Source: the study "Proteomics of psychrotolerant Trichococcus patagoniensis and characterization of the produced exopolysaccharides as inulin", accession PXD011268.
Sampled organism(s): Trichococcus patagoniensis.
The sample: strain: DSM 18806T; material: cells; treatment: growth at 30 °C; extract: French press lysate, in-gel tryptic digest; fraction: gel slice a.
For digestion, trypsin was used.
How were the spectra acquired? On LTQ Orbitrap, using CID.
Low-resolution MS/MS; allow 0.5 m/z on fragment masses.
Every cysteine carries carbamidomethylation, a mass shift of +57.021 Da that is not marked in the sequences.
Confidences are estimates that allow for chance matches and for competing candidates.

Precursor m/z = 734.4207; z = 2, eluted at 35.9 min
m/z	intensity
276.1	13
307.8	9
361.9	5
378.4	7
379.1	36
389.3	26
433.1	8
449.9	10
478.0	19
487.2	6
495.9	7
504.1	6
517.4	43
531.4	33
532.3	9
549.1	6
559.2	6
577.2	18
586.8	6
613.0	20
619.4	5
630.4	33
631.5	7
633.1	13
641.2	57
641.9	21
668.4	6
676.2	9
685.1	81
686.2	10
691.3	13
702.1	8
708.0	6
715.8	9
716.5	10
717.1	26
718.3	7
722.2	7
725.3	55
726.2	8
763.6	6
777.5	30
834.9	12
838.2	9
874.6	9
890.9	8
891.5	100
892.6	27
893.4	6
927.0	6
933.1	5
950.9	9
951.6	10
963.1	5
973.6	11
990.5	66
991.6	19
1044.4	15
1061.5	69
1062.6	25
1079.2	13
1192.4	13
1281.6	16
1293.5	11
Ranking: {"VSGYAVNFIKLTR": "high, 99%"}
Molecular formula: C68H110N18O18; Mass error: +1.6 ppm; Backbone bonds with an ion: 11 of 12; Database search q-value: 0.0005; Protein match: Formate acetyltransferase (C8U37_10827, A0A2T5IKY9); Position in protein: 715-727; Observed mass: 1466.827 Da; Order not fixed by the main ion series: K10-L11
Matched peaks:
276.1	13	y2
307.8	9	unknown
361.9	5	unknown
378.4	7	unknown
379.1	36	a4
389.3	26	y3 or y6(2+)
433.1	8	unknown
449.9	10	unknown
478.0	19	b5
487.2	6	unknown
495.9	7	y8(2+)
504.1	6	unknown
517.4	43	y4
531.4	33	y9(2+)
532.3	9	unknown
549.1	6	a6
559.2	6	b6-18
577.2	18	b6
586.8	6	unknown
613.0	20	y10(2+)
619.4	5	unknown
630.4	33	y5
631.5	7	y5 13C
633.1	13	unknown
641.2	57	y11(2+)
641.9	21	unknown
668.4	6	unknown
676.2	9	unknown
685.1	81	y12(2+)
686.2	10	unknown
691.3	13	b7
702.1	8	unknown
708.0	6	unknown
715.8	9	unknown
716.5	10	unknown
717.1	26	unknown
718.3	7	unknown
722.2	7	unknown
725.3	55	prec-18(2+)
726.2	8	unknown
763.6	6	unknown
777.5	30	y6
834.9	12	unknown
838.2	9	b8
874.6	9	unknown
890.9	8	unknown
891.5	100	y7
892.6	27	y7 13C
893.4	6	unknown
927.0	6	unknown
933.1	5	unknown
950.9	9	unknown
951.6	10	b9
963.1	5	unknown
973.6	11	unknown
990.5	66	y8
991.6	19	y8 13C
1044.4	15	unknown
1061.5	69	y9
1062.6	25	y9 13C
1079.2	13	unknown
1192.4	13	b11
1281.6	16	y11
1293.5	11	b12